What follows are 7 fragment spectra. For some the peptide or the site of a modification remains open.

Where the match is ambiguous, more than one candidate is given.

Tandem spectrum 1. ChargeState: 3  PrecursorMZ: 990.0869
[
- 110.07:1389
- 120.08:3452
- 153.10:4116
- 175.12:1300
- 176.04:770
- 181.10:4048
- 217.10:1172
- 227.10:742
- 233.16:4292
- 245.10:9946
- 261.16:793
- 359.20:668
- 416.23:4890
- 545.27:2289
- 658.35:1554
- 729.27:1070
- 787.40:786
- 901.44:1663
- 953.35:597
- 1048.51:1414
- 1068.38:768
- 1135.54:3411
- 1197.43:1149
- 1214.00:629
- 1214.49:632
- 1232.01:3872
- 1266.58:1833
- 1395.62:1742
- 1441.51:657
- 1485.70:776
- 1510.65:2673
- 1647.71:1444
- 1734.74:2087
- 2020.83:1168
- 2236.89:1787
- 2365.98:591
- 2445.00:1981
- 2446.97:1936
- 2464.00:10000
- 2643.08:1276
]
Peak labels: {"y1": 175.12, "y3": 359.20, "y4": 416.23, "y5": 545.27, "y6": 658.35, "y7": 787.40, "y8": 901.44, "y9": 1048.51, "y10": 1135.54, "y11": 1266.58, "y12": 1395.62, "y13": 1510.65, "y14": 1647.71, "y15": 1734.74, "y18": 2020.83, "y20": 2236.89, "y22++": 1232.01, "b2": 261.16, "y22-H2O": 2445.00, "y24-CH4SO": 2643.08, "a2": 233.16, "internal-PM[+15.9949]-CO": 217.10, "internal-PE": 227.10, "internal-PM[+15.9949]": 245.10, "H immonium": 110.07, "F immonium": 120.08}
Proposed sequence: FIPM[+15.9949]PESEGNDSHDEMSFNEIEGPSR via the M+1 peak
Match confidence: 98%
Calculated mass: 2966.2335 Da
Cleavages seen: 18 of 25
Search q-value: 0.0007
Observed mass: 2967.239 Da (M+1 peak)

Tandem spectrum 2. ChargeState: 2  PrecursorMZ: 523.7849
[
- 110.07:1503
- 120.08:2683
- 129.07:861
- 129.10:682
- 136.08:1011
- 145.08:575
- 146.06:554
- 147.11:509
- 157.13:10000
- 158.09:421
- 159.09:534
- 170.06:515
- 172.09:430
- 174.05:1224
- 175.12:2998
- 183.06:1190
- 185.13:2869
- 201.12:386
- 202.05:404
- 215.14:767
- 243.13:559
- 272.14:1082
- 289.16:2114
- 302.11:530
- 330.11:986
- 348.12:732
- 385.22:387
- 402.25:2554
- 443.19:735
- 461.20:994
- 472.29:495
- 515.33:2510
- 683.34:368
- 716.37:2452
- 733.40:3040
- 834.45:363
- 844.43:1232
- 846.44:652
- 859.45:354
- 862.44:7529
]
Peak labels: {"y1": 175.12, "y2": 289.16, "y3": 402.25, "y4": 515.33, "y5": 733.40, "y6": 862.44, "b2": 185.13, "y1-NH3": 158.09, "y2-NH3": 272.14, "y3-NH3": 385.22, "y5-NH3": 716.37, "y6-H2O": 844.43, "a2": 157.13, "internal-LE-CO": 215.14, "internal-LE": 243.13, "internal-EW[+31.9898]-H2O": 330.11, "internal-EW[+31.9898]": 348.12, "internal-LEW[+31.9898]-H2O": 443.19, "internal-LEW[+31.9898]": 461.20, "W immonium": 159.09}
Proposed sequence: ALEW[+31.9898]LINR
Match confidence: 90%
Calculated mass: 1045.5556 Da
Precursor error: -0.4 ppm
Cleavages seen: 6 of 7
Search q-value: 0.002
Observed mass: 1045.555 Da

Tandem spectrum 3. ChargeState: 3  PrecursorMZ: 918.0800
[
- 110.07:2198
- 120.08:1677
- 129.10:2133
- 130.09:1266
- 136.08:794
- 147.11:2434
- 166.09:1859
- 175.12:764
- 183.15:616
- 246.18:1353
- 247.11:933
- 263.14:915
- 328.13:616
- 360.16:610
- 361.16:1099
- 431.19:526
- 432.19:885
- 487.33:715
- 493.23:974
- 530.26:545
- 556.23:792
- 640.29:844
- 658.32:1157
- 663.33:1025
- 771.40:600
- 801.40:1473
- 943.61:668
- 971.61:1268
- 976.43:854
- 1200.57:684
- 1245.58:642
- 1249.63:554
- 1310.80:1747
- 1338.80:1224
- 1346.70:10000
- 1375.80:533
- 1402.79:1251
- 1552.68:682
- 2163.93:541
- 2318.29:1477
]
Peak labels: {"y1": 147.11, "y2": 246.18, "y7": 801.40, "y10": 1200.57, "b10": 1245.58, "b12": 1552.68, "b15++": 976.43, "b17": 2163.93, "y1-H2O": 129.10, "y1-NH3": 130.09, "b8-H2O++": 493.23, "internal-FDP": 360.16, "internal-PDLDD": 556.23, "H immonium": 110.07, "F immonium": 120.08}
Proposed sequence: DSW[+31.9898]SLERPEIFC[+57.0215]HFDPDLDDVK
Match confidence: 35%
Observed mass: 2751.218 Da

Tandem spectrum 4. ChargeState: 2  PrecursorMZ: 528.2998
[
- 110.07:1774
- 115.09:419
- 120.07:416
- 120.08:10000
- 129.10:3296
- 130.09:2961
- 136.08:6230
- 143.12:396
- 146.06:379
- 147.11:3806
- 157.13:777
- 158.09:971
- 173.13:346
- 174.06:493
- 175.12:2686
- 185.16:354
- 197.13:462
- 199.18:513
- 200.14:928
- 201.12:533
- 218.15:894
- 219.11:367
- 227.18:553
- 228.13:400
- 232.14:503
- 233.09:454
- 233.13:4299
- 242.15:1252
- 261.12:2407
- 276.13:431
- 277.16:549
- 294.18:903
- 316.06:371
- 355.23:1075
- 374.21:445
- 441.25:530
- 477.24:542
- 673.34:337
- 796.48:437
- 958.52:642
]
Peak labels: {"y1": 147.11, "y2": 294.18, "y3": 441.25, "y7": 958.52, "b2": 261.12, "b3": 374.21, "y1-H2O": 129.10, "y1-NH3": 130.09, "y2-NH3": 277.16, "a2": 233.13, "internal-LI-CO": 199.18, "internal-LI": 227.18, "internal-IQ": 242.15, "internal-QF": 276.13, "internal-LIQ": 355.23, "F immonium": 120.08, "Y immonium": 136.08}
Proposed sequence: PYLIQFFK
Match confidence: 99%
Calculated mass: 1054.5852 Da
Precursor error: -0.1 ppm
Cleavages seen: 6 of 7
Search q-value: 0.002
Observed mass: 1054.585 Da

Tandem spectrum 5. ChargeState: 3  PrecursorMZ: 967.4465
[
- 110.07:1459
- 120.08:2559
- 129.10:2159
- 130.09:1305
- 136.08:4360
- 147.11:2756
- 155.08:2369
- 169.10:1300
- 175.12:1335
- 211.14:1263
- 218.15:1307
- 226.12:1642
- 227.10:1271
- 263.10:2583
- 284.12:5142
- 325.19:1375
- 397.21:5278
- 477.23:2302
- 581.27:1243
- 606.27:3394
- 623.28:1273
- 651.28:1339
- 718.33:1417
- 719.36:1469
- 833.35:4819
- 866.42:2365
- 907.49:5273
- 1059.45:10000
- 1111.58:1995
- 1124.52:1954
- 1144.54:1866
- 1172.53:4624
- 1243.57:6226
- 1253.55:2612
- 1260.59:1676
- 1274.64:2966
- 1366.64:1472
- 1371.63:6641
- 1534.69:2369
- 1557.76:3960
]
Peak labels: {"y1": 147.11, "y4": 477.23, "y5": 606.27, "y6": 719.36, "y7": 866.42, "y9": 1124.52, "y10": 1253.55, "y11": 1366.64, "b5": 581.27, "b6": 718.33, "b7": 833.35, "b9": 1059.45, "b10": 1172.53, "b11": 1243.57, "b12": 1371.63, "b13": 1534.69, "y1-H2O": 129.10, "y1-NH3": 130.09, "a10": 1144.54, "internal-PE": 227.10, "H immonium": 110.07, "F immonium": 120.08, "Y immonium": 136.08}
Proposed sequence: N[+0.9840]SQHLHDPEIAQYLEEEFIEDQSK
Match confidence: 90%
Calculated mass: 2899.3148 Da
Precursor error: +1.0 ppm
Cleavages seen: 15 of 23
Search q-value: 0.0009
Observed mass: 2899.318 Da

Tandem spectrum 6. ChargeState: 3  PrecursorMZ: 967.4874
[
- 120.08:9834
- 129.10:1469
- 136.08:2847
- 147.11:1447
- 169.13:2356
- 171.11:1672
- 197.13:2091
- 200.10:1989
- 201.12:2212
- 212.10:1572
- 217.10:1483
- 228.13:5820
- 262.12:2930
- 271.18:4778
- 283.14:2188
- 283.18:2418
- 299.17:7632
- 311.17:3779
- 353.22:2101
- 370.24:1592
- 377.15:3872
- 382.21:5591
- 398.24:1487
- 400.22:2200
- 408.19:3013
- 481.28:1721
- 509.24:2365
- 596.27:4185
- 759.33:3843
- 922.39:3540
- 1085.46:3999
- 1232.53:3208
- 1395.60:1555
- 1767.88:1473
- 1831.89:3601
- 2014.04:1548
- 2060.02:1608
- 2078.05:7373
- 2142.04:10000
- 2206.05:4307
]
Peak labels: {"y1": 147.11, "y21": 2206.05, "b2": 171.11, "b3": 228.13, "b4": 299.17, "b5": 398.24, "y1-H2O": 129.10, "y2-NH3": 201.12, "y3-H2O": 271.18, "y4-NH3": 400.22, "y21-CH4SO": 2142.04, "b6-H2O": 481.28, "a5": 370.24, "internal-AGA": 200.10, "internal-PGG": 212.10, "internal-VPGG": 311.17, "F immonium": 120.08}
Proposed sequence: VAGAVTPVPGGVGPMTVAM[+31.9898]LM[+15.9949]HNTFQAAK
Match confidence: 20%
Other candidates: VAGAVTPVPGGVGPM[+15.9949]TVAMLM[+31.9898]HNTFQAAK, 10%; VAGAVTPVPGGVGPM[+15.9949]TVAM[+31.9898]LMHNTFQAAK, 10%
The fragments leave the site open.
Observed mass: 2899.440 Da

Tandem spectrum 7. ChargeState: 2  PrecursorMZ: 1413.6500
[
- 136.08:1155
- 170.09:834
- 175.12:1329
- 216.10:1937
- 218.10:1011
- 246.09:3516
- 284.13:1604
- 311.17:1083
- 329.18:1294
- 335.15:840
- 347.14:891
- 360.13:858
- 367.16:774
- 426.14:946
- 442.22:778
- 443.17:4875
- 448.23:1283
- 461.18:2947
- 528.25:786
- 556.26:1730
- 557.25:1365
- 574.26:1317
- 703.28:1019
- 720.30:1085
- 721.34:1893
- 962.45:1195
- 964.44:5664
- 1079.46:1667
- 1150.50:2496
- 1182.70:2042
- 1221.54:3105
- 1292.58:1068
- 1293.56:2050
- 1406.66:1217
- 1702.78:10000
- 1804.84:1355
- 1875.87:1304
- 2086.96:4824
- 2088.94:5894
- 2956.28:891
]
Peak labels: {"y1": 175.12, "y2": 335.15, "y3": 448.23, "y5": 721.34, "y7": 964.44, "y8": 1079.46, "y9": 1150.50, "y10": 1221.54, "y11": 1292.58, "y15": 1702.78, "y19": 2086.96, "b2": 246.09, "b3": 360.13, "b4": 461.18, "b5": 574.26, "b4-H2O": 443.17, "b5-H2O": 556.26, "b6-NH3": 720.30, "a2": 218.10, "internal-NT": 216.10, "internal-PDA": 284.13, "internal-NTL-H2O": 311.17, "internal-NTL": 329.18, "internal-MNT": 347.14, "Y immonium": 136.08}
Proposed sequence: NMNTLYPDATPAELAAADNEC[+57.0215]IIC[+57.0215]R via the M+3 peak
Match confidence: 99%
Calculated mass: 2822.2674 Da
Cleavages seen: 15 of 24
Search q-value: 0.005
Observed mass: 2825.285 Da (M+3 peak)

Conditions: Species in the dataset: Spodoptera frugiperda and Trichoplusia ni. Protease used: trypsin. Where isotope peaks gave a fragment's charge, it was converted to its singly charged m/z.